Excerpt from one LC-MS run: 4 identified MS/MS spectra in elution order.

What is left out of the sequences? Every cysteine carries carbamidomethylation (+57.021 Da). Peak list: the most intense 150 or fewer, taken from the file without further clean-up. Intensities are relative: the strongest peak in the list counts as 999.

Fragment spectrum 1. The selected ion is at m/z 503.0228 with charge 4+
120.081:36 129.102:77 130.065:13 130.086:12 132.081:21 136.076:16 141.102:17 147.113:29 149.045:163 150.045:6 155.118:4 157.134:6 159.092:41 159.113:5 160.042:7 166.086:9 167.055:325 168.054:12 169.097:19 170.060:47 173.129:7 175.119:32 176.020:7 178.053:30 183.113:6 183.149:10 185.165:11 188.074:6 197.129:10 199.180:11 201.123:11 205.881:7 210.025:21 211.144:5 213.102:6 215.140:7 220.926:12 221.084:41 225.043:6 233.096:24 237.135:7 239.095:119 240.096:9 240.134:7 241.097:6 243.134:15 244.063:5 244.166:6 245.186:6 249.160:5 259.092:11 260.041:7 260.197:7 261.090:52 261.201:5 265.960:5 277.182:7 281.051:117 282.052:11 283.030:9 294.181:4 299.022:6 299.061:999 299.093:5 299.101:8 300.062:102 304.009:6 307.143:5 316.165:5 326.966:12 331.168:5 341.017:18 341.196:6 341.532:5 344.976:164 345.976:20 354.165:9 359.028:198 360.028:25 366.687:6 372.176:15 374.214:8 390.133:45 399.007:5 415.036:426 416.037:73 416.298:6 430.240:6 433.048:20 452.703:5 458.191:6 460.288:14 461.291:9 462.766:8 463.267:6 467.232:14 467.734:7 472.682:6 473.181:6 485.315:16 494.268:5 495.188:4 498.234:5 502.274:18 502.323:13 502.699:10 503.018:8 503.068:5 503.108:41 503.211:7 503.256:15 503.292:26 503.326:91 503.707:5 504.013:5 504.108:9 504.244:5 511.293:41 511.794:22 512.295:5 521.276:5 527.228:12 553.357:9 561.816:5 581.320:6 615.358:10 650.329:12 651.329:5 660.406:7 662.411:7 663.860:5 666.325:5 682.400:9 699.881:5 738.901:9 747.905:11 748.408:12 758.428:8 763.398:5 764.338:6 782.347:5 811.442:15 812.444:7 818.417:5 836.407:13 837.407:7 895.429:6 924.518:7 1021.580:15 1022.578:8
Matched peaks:
m/z 120.081: immonium F
m/z 159.092: immonium W
m/z 175.119: y_1
m/z 277.182: y_4 2+
m/z 341.196: y_8 3+
m/z 341.532: y_8 3+ M+1
m/z 416.298: y_3
m/z 462.766: y_7 2+
m/z 463.267: y_7 2+ M+1
m/z 498.234: b_4-NH3
m/z 503.018: precursor 4+
m/z 511.293: y_8 2+
m/z 511.794: y_8 2+ M+1
m/z 512.295: y_8 2+ M+2
m/z 553.357: y_4
m/z 561.816: y_9 2+
m/z 581.320: y_10-H2O 2+
m/z 663.860: y_11 2+
m/z 666.325: b_6-NH3
m/z 682.400: y_5
m/z 738.901: y_13-H2O 2+
m/z 747.905: y_13 2+
m/z 748.408: y_13 2+ M+1
m/z 811.442: y_6
m/z 812.444: y_6 M+1
m/z 924.518: y_7
m/z 1021.580: y_8
m/z 1022.578: y_8 M+1
Top hit: WAEKPAFGTPLEEHLKR, 90%
Apparently also in the isolation window: HEM[Oxidation]LPASLIQAQR (3+), giving y_3 374.214, y_4 502.274, b_4 527.228, y_5 615.358, b_7 782.347, b_8 895.429

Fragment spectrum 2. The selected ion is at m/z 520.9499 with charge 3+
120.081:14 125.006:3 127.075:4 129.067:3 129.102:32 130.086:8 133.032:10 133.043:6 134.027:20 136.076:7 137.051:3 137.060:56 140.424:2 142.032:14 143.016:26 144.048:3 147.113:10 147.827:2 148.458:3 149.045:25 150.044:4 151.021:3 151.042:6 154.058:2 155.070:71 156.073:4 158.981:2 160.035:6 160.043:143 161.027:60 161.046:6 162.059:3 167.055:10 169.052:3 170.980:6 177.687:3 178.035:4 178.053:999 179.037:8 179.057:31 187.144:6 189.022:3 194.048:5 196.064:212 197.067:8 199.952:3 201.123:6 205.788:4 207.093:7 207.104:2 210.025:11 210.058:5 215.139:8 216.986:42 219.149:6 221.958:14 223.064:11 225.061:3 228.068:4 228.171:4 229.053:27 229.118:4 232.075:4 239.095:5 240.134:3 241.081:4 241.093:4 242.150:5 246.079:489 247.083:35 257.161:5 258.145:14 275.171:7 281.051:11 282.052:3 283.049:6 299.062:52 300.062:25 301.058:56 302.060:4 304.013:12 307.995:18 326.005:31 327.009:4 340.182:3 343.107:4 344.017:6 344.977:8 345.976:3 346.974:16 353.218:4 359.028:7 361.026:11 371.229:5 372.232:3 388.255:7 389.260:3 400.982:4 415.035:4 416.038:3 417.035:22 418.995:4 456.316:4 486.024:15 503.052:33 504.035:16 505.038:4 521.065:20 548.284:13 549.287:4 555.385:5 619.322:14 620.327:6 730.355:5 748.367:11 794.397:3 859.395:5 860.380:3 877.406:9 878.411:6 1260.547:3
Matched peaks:
m/z 129.102: y_1-H2O
m/z 130.086: y_1-NH3
m/z 133.043: immonium C(cam)
m/z 147.113: y_1
m/z 228.171: b_2
m/z 257.161: y_2-H2O
m/z 258.145: y_2-NH3
m/z 275.171: y_2
m/z 371.229: y_3-NH3
m/z 372.232: y_3-NH3 M+1
m/z 388.255: y_3
m/z 389.260: y_3 M+1
m/z 548.284: y_4
m/z 549.287: y_4 M+1
m/z 555.385: b_5
m/z 619.322: y_5
m/z 620.327: y_5 M+1
m/z 730.355: y_6-H2O
m/z 748.367: y_6
m/z 859.395: y_7-H2O
m/z 860.380: y_7-NH3
m/z 877.406: y_7
m/z 878.411: y_7 M+1
Top hit: VKLTLEEEACLQK, 90%

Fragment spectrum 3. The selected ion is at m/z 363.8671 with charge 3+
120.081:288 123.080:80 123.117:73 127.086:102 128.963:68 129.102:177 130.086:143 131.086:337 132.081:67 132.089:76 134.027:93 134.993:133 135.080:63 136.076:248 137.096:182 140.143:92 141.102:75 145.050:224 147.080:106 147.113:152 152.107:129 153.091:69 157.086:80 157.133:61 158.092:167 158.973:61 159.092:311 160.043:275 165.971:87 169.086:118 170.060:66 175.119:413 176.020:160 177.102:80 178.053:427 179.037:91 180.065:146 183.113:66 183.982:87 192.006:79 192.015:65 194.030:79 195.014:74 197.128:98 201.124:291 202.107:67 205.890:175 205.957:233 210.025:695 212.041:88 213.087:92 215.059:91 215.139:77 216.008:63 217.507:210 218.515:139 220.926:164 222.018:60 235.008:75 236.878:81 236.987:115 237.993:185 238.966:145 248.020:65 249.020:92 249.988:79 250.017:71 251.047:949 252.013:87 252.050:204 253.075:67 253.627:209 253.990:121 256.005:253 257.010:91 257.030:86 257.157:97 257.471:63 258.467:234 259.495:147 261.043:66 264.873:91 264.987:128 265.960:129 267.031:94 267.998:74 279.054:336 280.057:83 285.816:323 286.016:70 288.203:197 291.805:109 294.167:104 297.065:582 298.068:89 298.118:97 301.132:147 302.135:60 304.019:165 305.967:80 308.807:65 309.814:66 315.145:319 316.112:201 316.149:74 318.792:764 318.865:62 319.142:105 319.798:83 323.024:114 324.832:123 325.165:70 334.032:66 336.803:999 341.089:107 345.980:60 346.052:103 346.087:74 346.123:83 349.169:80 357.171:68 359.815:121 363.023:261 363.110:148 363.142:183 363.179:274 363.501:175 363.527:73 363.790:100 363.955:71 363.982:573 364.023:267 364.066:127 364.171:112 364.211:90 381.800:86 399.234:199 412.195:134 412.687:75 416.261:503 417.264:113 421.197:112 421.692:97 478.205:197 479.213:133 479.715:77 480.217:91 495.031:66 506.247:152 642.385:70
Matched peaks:
m/z 136.076: immonium Y
m/z 158.092: y_1-NH3
m/z 159.092: immonium W
m/z 175.119: y_1
m/z 288.203: y_2
m/z 298.118: b_2-NH3
m/z 315.145: b_2
m/z 316.149: b_2 M+1
m/z 399.234: y_3-NH3
m/z 416.261: y_3
m/z 417.264: y_3 M+1
m/z 478.205: b_3
m/z 479.213: b_3 M+1
Top hit: WQYPVQIR, 90%

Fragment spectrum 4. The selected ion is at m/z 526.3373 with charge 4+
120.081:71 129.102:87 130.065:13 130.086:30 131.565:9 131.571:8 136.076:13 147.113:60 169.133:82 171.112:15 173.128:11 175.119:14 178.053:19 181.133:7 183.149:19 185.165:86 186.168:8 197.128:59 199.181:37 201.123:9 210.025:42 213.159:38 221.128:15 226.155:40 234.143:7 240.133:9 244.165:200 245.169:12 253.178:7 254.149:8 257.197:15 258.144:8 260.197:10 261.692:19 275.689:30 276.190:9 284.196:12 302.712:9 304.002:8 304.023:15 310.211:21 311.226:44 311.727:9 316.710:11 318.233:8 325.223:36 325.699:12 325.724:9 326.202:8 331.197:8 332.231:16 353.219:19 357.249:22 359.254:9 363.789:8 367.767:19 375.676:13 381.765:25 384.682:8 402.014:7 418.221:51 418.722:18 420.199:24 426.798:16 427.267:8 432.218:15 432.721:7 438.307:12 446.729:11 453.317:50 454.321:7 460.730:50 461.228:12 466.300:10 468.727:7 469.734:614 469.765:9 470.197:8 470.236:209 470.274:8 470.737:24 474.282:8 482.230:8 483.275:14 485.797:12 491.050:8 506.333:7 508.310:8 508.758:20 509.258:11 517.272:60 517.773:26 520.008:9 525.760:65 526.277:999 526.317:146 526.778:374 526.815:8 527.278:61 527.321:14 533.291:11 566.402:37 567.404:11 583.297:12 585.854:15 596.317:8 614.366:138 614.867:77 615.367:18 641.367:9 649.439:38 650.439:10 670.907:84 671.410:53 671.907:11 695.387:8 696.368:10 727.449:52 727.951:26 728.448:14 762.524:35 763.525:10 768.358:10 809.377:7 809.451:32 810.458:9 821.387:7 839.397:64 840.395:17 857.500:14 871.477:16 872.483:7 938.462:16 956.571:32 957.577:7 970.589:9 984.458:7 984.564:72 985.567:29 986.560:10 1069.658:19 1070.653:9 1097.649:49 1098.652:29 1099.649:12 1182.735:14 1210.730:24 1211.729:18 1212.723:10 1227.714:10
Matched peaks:
m/z 129.102: b_2 2+
m/z 130.086: y_1-NH3
m/z 147.113: y_1
m/z 226.155: y_2-H2O
m/z 240.133: internal-LGS-H2O
m/z 244.165: y_2
m/z 245.169: y_2 M+1
m/z 257.197: b_2
m/z 258.144: internal-LGS
m/z 275.689: b_5 2+
m/z 276.190: b_5 2+ M+1
m/z 284.196: internal-LLG
m/z 310.211: internal-PVL
m/z 316.710: b_6-NH3 2+
m/z 325.223: b_6 2+
m/z 325.724: b_6 2+ M+1
m/z 357.249: y_3
m/z 381.765: b_7 2+
m/z 438.307: b_8 2+
m/z 453.317: b_4
m/z 454.321: b_4 M+1
m/z 485.797: y_8 2+
m/z 506.333: internal-PVPVL
m/z 585.854: y_10 2+
m/z 614.366: y_11 2+
m/z 614.867: y_11 2+ M+1
m/z 615.367: y_11 2+ M+2
m/z 649.439: b_6
m/z 650.439: b_6 M+1
m/z 670.907: y_12 2+
m/z 671.410: y_12 2+ M+1
m/z 671.907: y_12 2+ M+2
m/z 727.449: y_13 2+
m/z 727.951: y_13 2+ M+1
m/z 728.448: y_13 2+ M+2
m/z 762.524: b_7
m/z 763.525: b_7 M+1
m/z 857.500: y_7
m/z 970.589: y_8
m/z 1227.714: y_11
Top hit: KKPVPVLLGSLLNRVMLPK, 99%

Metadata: The sample comes from Homo sapiens. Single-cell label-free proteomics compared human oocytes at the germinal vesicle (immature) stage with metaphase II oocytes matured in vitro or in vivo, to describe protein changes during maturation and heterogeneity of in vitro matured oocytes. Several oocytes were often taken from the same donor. Sample conditions: material: oocyte (single cell); time: metaphase II; treatment: in vivo maturation. Protease: trypsin. The mass spectrometer used was Q Exactive HF, with HCD as the fragmentation method.